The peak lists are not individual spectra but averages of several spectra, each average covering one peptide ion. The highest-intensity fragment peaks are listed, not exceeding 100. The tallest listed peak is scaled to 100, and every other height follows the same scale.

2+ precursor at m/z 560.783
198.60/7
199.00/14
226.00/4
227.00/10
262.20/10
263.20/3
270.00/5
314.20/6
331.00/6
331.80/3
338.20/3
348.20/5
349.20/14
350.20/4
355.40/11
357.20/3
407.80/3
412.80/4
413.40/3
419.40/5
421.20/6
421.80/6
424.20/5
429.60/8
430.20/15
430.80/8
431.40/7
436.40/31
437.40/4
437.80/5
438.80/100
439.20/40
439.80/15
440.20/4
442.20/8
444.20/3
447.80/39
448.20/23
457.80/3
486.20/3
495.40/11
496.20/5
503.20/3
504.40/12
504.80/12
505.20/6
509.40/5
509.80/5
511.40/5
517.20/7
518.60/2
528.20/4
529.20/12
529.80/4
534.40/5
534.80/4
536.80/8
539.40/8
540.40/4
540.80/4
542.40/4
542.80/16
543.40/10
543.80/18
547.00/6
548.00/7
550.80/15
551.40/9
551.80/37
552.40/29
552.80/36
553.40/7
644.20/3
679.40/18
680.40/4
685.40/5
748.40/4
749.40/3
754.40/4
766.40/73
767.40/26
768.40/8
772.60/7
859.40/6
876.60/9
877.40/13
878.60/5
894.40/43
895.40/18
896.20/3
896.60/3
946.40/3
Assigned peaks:
ion	m/z
y(8)-H2O^2	438.80
y(7)	766.40
y(8)	894.40
y(8)^2	447.80
parent-H2O^2	551.80
y(4)	436.40
y(7) iso1	767.40
y(8) iso1	895.40
y(6)	679.40
y(3)	349.20
y(8)-NH3	877.40
y(9)^2	504.40
y(9)-H2O^2	495.40
b(3)	355.40
y(2)	262.20
b(4)	442.20
b(5)-H2O	539.40
b(8)	859.40
b(6)	685.40
y(8)-NH3 iso1	878.60
y(3) iso1	350.20
y(4) iso1	437.40
y(6) iso1	680.40
y(7)-H2O	748.40
b(7)-H2O	754.40
b(3)-NH3	338.20
Suggested sequence: LLQSDQSSSR (prob. 0.99)
Formula: C44H77N15O19
Monoisotopic mass: 1119.5520 Da
Matched intensity: 50%
Backbone bonds with an ion: 7 of 9

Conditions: Derived from Danio rerio. Tandem mass spectra were obtained by CID. MS2 resolution: low (0.5 m/z tolerance).